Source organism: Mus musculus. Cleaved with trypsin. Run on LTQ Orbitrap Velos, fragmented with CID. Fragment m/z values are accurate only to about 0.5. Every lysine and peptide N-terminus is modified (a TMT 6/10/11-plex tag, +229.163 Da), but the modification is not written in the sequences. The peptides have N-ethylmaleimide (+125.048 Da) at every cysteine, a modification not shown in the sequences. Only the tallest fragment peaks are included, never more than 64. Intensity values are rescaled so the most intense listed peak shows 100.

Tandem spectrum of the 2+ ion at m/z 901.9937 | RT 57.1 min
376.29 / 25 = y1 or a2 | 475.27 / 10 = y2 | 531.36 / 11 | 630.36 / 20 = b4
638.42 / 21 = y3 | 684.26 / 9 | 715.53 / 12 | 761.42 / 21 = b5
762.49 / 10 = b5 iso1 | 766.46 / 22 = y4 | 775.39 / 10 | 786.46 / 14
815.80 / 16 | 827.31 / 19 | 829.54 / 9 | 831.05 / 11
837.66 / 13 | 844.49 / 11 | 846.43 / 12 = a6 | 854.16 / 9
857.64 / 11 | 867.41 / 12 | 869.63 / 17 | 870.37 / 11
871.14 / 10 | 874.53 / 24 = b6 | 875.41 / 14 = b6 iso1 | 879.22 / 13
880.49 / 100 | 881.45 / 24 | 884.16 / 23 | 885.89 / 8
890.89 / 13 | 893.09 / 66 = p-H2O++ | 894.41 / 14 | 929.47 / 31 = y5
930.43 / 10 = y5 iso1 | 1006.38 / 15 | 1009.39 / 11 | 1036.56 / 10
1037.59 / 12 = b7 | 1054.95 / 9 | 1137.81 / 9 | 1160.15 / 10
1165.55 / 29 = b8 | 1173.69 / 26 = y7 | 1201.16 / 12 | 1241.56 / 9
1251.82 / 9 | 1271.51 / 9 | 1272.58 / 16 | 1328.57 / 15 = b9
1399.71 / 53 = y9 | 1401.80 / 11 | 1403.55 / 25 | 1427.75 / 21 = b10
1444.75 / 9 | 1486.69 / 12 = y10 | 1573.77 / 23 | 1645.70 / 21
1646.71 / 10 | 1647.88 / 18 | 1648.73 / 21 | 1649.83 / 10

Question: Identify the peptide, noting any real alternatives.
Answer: SSPEMLYQYVK
Confidence in the match: 99%
Next best: -